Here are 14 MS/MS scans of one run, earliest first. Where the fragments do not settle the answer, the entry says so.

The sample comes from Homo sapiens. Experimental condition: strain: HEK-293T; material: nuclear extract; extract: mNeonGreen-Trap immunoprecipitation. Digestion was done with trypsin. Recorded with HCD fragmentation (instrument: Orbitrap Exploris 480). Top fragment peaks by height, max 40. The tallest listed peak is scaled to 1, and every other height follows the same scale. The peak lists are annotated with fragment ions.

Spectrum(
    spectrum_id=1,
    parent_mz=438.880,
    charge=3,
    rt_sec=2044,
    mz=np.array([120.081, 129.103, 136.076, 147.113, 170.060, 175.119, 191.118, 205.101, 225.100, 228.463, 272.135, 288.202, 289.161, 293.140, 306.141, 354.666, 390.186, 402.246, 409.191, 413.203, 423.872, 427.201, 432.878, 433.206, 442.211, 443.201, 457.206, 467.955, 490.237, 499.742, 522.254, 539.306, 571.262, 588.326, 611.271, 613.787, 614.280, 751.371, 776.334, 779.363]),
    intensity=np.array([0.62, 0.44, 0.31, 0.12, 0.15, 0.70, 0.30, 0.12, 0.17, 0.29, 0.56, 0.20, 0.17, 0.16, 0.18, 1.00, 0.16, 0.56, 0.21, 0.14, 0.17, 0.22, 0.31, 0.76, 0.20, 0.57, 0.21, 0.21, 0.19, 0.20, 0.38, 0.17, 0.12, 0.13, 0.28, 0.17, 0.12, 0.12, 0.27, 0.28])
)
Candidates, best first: unidentified

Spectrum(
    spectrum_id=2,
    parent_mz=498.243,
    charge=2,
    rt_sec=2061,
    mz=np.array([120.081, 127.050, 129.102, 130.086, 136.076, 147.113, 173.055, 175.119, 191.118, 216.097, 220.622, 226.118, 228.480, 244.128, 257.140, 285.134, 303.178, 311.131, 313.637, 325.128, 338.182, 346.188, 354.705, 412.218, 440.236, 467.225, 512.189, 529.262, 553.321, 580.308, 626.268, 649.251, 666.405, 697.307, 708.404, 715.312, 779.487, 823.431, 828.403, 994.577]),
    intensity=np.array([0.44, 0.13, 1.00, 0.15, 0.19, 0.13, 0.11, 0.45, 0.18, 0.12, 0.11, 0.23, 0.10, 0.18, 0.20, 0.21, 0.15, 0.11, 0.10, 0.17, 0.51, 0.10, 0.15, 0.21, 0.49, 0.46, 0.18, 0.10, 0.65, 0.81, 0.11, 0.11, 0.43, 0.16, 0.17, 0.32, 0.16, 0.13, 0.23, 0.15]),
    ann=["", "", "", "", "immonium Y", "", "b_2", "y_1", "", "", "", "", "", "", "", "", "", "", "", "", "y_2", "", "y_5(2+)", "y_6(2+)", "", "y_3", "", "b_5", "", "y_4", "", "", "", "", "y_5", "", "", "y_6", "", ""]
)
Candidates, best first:
1) GDDKIEYR	99%
Theoretical neutral mass: 994.4720 Da | Bond coverage: 6 of 7

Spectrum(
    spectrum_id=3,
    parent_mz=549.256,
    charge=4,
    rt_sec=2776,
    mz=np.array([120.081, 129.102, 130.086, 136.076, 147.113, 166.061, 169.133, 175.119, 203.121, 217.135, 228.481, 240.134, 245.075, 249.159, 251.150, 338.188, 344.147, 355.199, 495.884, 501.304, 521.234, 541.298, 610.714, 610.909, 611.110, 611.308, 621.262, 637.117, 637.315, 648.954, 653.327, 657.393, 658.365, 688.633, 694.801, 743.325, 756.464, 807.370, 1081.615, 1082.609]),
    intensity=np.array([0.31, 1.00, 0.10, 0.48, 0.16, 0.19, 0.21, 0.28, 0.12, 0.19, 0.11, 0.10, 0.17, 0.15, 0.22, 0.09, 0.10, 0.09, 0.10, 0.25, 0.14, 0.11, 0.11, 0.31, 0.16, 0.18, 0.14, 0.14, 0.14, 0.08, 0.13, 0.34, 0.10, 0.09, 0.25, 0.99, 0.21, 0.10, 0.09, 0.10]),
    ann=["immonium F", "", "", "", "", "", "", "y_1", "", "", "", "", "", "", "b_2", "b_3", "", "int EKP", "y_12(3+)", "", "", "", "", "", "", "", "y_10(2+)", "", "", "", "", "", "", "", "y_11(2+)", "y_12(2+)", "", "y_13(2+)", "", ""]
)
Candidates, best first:
1) IHSNEKPFVCRE[Dehydrated]CEM[Oxidation]AFR	20%
2) IHSNEKPFVCRECE[Dehydrated]M[Oxidation]AFR	20%
3) none of these	60%
Too few site-determining ions to place the modification firmly.

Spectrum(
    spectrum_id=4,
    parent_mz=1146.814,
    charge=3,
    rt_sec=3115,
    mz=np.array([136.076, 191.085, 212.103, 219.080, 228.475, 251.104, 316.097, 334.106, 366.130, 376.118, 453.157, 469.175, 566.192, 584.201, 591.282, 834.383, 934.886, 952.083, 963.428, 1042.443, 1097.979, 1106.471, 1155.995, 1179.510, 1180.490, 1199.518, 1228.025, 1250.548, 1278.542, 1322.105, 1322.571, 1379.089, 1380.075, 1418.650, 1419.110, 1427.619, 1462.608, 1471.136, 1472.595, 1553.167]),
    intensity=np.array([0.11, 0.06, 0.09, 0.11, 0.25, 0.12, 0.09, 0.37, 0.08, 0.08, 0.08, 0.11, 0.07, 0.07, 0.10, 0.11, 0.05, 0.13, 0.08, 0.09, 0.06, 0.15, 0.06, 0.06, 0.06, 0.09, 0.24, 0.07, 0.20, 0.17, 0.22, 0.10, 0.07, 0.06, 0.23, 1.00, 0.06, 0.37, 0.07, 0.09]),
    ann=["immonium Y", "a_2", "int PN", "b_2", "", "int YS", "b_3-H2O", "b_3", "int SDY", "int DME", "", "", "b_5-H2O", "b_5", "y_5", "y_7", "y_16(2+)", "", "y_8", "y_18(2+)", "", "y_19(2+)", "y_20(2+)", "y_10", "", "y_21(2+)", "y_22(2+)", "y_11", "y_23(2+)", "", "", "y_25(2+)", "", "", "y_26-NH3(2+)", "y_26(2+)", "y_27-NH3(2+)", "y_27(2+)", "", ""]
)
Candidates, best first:
1) MSDYSPNSTGSVQNTSRDMEASEEGWSQNSR at M+1	99%
Theoretical neutral mass: 3436.4168 Da | Bond coverage: 17 of 30

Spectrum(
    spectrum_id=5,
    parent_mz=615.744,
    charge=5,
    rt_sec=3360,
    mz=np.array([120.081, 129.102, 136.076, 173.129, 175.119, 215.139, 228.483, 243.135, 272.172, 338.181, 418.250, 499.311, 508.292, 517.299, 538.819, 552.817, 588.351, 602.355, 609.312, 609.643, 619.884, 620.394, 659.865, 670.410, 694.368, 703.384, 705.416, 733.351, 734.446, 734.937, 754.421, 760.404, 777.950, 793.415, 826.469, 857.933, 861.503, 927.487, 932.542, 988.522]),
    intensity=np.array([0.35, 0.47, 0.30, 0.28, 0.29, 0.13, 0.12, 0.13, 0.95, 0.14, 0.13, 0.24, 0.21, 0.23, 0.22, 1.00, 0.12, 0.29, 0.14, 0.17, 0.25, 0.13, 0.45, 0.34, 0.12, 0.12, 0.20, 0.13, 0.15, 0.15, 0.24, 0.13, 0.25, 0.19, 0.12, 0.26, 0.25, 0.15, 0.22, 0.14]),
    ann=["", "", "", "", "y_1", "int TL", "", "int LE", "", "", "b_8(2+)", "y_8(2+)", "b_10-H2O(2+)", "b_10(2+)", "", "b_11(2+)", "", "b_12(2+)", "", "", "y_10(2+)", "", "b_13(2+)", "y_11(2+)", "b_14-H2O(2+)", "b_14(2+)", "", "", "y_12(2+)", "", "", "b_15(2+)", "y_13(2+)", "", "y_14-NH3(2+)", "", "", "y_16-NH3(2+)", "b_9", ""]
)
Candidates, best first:
1) RGRPPSIAPTAVDSNSQTLQPITLELRR at M+1	90%
Theoretical neutral mass: 3072.6792 Da | Bond coverage: 13 of 27

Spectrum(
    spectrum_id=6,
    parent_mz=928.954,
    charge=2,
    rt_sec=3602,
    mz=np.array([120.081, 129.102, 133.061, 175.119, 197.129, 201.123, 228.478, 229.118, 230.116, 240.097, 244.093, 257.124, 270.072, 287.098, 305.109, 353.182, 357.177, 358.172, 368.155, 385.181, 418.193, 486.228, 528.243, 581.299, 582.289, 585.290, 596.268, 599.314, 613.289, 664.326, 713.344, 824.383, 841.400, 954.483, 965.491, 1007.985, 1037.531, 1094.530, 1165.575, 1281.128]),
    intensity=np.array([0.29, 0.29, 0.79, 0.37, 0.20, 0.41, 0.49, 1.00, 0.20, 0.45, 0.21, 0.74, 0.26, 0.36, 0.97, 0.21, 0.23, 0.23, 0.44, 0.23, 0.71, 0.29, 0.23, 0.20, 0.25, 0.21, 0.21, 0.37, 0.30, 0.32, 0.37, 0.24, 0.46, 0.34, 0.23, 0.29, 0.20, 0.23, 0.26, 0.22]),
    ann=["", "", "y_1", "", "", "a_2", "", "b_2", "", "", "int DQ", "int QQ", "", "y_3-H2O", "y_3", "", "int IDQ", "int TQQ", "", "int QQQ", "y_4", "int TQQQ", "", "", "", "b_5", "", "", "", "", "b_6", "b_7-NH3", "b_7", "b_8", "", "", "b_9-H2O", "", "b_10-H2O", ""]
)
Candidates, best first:
1) VEIDQQQLTQQQLN[Deamidated]GN	95%
Theoretical neutral mass: 1855.8912 Da | Bond coverage: 8 of 15

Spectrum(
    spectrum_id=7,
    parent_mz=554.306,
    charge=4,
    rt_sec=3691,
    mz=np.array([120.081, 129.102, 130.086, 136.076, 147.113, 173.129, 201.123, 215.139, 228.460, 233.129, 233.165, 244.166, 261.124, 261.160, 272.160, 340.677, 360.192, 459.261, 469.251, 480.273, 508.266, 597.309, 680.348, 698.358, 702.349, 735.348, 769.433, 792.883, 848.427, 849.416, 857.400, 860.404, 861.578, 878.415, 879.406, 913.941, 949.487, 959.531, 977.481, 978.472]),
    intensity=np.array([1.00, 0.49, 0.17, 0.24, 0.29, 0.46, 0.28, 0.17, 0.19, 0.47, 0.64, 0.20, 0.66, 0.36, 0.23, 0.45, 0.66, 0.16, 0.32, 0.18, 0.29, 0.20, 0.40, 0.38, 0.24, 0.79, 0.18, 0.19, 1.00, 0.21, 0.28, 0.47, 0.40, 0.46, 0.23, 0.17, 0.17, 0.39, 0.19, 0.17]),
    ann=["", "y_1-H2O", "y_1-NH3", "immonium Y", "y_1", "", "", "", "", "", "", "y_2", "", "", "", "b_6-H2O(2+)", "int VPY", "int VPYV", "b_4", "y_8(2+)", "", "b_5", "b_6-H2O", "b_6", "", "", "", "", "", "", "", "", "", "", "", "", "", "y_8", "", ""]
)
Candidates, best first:
1) RSPQQTVPYVVPLS[Phospho]PKLPK	75%
2) none of these	25%

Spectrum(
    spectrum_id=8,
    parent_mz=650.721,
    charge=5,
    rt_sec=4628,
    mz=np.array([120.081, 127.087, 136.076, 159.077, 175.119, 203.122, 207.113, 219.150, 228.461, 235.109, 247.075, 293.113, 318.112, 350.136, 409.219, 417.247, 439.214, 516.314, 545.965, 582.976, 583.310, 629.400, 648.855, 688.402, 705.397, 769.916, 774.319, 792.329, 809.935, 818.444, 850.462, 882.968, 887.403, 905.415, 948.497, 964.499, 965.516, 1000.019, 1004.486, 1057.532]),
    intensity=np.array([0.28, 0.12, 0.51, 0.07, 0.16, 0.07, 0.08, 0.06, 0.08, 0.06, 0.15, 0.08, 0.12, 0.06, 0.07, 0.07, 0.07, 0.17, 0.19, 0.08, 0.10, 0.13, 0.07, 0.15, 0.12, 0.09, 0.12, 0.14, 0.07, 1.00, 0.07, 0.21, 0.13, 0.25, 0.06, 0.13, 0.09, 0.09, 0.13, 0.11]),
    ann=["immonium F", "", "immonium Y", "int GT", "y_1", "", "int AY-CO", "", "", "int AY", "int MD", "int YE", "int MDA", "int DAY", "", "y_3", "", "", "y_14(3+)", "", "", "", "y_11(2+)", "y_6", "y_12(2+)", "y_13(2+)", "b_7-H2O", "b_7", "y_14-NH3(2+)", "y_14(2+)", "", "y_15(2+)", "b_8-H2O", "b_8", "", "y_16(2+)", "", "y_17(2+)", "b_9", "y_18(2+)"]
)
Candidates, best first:
1) FFDHSGTLVMDAYEPEISRLHDSLAIER at M+1	99%
Theoretical neutral mass: 3247.5608 Da | Bond coverage: 14 of 27

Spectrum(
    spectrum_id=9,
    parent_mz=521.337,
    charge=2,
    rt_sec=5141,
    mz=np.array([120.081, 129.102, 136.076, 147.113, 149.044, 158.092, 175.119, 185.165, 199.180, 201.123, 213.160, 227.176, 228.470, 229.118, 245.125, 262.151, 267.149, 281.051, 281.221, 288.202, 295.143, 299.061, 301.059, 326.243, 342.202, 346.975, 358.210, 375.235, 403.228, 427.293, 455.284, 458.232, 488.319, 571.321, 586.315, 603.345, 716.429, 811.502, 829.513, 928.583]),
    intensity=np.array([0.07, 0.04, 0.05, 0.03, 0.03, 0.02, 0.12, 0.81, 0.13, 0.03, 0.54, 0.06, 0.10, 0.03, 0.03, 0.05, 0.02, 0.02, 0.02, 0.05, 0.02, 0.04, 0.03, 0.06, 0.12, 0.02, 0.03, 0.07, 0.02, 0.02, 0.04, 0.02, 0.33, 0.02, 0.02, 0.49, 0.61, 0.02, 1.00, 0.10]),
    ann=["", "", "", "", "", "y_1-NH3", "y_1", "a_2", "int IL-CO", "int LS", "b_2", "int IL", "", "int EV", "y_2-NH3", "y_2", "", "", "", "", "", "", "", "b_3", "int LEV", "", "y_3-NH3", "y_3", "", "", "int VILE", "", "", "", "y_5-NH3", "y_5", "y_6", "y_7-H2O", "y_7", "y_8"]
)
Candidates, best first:
1) LVILEVLSR	99%
Theoretical neutral mass: 1040.6594 Da | Bond coverage: 7 of 8

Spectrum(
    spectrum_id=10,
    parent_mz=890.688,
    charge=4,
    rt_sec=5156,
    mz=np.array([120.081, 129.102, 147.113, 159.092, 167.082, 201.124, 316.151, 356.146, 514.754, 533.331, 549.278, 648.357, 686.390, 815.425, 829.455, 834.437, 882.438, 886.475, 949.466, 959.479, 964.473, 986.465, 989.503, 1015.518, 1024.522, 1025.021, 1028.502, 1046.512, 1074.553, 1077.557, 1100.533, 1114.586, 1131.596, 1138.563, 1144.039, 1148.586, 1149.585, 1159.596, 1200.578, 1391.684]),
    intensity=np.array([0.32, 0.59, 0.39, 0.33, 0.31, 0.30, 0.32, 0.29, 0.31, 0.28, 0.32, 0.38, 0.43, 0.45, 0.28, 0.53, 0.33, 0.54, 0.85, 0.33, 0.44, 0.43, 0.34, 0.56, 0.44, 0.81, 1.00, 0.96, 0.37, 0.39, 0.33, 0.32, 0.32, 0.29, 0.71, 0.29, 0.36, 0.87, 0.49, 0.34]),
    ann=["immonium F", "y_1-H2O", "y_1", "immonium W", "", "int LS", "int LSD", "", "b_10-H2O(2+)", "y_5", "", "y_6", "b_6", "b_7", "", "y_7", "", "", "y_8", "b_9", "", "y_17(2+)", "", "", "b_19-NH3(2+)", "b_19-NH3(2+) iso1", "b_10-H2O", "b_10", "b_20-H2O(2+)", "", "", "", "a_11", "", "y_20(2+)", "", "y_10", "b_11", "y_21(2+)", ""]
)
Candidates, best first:
1) RLSTIDESGSILSDISFDKTDESLDWDSSLVK at M+1	90%
Theoretical neutral mass: 3557.7261 Da | Bond coverage: 13 of 31

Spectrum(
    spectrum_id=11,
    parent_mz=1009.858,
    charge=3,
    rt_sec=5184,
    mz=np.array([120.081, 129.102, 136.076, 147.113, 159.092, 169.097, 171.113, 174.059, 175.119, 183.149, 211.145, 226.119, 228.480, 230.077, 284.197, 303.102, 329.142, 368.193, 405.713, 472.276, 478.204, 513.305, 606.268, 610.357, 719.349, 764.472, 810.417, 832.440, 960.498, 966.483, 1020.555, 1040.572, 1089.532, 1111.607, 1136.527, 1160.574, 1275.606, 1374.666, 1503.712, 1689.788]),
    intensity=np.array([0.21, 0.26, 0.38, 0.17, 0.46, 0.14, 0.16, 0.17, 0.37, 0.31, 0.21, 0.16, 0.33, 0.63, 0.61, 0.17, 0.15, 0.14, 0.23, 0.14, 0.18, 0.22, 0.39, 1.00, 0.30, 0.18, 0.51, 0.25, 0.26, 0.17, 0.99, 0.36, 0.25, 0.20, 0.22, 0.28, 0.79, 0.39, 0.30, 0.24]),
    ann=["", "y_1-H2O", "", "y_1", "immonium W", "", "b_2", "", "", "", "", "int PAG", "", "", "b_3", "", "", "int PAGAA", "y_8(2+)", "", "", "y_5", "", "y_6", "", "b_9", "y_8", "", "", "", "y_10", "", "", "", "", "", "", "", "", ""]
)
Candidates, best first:
1) GLLLPAGAAPGQQEESWGGSVPLPCPPPATK at M+2	90%
Theoretical neutral mass: 3024.5379 Da | Bond coverage: 8 of 30

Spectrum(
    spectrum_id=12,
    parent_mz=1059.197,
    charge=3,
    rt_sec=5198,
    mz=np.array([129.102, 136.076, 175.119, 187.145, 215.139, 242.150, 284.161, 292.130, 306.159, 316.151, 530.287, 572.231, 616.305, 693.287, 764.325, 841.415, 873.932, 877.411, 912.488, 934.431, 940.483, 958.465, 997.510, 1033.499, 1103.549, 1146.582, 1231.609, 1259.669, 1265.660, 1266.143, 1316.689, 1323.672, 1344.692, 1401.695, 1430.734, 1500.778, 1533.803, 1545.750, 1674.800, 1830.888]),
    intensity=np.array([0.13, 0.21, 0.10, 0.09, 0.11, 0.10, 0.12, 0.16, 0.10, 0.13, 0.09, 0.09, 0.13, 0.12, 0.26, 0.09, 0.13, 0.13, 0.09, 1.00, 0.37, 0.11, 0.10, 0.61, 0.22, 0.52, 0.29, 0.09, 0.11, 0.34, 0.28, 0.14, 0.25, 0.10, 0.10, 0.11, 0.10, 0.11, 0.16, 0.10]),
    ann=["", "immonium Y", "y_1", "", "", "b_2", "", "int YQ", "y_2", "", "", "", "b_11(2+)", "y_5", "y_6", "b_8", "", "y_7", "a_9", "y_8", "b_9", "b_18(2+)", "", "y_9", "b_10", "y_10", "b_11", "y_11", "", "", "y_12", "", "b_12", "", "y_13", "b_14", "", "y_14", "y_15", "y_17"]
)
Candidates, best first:
1) LQEGRGEAVYQIGVEDNGLLVGLAEEEMR at M+1	99%
Theoretical neutral mass: 3173.5663 Da | Bond coverage: 19 of 28

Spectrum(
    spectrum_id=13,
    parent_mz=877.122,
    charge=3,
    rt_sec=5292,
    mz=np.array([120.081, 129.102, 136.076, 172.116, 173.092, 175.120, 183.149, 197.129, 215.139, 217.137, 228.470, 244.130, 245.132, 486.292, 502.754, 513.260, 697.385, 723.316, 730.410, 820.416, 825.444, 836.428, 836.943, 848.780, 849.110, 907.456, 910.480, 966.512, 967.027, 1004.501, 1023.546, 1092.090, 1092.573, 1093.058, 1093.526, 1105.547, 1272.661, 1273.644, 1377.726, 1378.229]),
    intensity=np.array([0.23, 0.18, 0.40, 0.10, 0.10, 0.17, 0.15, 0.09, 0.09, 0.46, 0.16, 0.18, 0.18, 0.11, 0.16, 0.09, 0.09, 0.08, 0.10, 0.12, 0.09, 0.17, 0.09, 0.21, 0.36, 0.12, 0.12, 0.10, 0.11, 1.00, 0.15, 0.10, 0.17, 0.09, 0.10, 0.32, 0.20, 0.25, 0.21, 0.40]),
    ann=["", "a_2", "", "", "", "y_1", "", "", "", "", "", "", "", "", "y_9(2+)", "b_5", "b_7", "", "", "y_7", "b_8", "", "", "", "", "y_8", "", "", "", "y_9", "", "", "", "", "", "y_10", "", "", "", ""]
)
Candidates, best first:
1) VGQDLLAQLEAANSLTPSSELTSQR at M+1	90%
Theoretical neutral mass: 2627.3402 Da | Bond coverage: 8 of 24

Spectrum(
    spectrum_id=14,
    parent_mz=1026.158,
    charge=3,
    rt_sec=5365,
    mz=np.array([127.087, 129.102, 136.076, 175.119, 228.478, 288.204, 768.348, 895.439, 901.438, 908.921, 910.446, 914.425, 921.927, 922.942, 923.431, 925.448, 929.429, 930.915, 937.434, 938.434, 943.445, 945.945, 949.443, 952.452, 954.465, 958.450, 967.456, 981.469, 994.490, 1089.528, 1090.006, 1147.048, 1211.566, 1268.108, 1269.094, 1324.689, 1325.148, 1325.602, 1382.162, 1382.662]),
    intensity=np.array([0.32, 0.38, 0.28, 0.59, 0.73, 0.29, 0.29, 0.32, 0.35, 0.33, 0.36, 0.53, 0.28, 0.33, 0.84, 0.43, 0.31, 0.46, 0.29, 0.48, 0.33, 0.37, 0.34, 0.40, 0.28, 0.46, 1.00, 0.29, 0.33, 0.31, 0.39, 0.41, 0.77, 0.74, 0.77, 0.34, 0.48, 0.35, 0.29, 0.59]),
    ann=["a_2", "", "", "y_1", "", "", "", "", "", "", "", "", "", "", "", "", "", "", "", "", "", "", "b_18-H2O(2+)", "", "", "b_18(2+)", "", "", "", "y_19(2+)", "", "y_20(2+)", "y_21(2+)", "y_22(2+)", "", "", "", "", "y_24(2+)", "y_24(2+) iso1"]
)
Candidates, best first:
1) GPSADLLEDLSESRECVNCGSIQTPLWR at M+1	90%
Theoretical neutral mass: 3074.4437 Da | Bond coverage: 7 of 27